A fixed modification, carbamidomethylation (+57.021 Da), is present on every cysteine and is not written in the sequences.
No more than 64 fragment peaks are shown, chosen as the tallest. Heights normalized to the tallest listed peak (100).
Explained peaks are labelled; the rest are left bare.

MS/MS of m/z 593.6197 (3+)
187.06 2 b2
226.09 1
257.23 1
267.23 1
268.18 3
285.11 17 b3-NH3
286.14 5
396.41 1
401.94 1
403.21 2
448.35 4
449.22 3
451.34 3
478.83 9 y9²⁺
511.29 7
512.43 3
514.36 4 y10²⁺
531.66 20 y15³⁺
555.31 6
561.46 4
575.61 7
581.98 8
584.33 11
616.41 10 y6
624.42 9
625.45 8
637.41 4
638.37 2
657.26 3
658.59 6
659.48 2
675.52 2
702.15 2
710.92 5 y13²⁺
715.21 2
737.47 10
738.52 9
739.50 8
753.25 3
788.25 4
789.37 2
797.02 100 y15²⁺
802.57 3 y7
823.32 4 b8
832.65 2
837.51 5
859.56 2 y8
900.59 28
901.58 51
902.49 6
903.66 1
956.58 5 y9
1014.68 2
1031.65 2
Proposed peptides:
  DAN(+0.98)GQQHAPGWGLDALK (confidence 0.98)
Precursor error: -0.6 ppm
Intensity explained: 42%
Backbone bonds with an ion: 7 of 16
From protein: Uncharacterized protein (NWMN_0347, A0A0H3K6W6)
Species: Staphylococcus aureus
Residues whose order the peaks leave open: D1-A2, N3-G4, Q5-H7, G12-K17

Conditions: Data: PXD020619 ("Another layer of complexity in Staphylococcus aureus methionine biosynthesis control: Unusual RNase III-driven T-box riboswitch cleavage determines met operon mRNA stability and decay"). In terms of species, the sample is from Staphylococcus aureus subsp. aureus str. Newman. The sample: strain: Newman; material: cells; medium: chemically defined medium without methionine; treatment: methionine addition after methionine deprivation; dose: 10 mM methionine. Cleaved with trypsin. Fragment tolerance: 0.5 m/z.